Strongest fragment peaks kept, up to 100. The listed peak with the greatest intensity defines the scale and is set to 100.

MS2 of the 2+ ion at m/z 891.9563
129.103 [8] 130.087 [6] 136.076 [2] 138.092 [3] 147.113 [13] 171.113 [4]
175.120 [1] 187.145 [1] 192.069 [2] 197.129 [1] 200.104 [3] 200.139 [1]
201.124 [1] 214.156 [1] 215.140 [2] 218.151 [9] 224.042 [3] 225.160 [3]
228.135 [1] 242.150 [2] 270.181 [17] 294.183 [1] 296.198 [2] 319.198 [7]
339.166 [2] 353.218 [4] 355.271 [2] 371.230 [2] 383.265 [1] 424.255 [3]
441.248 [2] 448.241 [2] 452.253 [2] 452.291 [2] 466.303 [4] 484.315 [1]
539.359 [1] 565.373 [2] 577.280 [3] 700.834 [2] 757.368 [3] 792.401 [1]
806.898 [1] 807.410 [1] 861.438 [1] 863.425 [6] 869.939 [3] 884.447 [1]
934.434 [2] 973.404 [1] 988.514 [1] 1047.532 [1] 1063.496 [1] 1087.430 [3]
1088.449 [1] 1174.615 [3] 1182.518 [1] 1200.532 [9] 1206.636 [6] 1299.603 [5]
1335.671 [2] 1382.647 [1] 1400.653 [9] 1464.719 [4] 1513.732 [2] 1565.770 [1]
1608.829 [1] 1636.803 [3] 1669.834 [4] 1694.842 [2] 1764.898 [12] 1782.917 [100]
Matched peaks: y1-H2O+ at 129.103, y1-NH3+ at 130.087, y1+ at 147.113, b2+ at 171.113, y2-H2O+ at 200.139, y2-NH3+ at 201.124, y2+ at 218.151, b3+ at 270.181, y3+ at 319.198, a4+ at 355.271, internal GVLT at 371.230, b4+ at 383.265, y4+ at 448.241, b5-H2O+ at 466.303, b5+ at 484.315, b6-H2O+ at 565.373, y5+ at 577.280, y13++ at 700.834, y14++ at 757.368, y15++ at 806.898, y9+ at 973.404, y11-H2O+ at 1182.518, y11+ at 1200.532, b12+ at 1206.636, y12+ at 1299.603, b13+ at 1335.671, y13-H2O+ at 1382.647, y13+ at 1400.653, b14+ at 1464.719, y14+ at 1513.732, b15+ at 1565.770, b16+ at 1636.803, y16+ at 1669.834, parent+ at 1782.917
Likeliest peptide: IGVLTVLNGTTDEETAK with a sodium ion in place of a proton (+21.982 Da) (unlocalised)
Estimated probability: 90%
Could also be: none close
From protein: Elongation factor Ts (tsf, P80700) | Protein positions: 162-178 | Neutral mass: 1781.898 Da

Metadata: Sample: Bacillus subtilis subsp. subtilis str. 168. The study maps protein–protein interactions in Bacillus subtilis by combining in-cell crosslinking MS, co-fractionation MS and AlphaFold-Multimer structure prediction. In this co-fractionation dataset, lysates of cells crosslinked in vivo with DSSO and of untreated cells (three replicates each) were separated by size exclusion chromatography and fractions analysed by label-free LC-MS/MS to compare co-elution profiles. Experimental condition: strain: 168. Protein digestion was performed with trypsin. Which instrument? Q Exactive.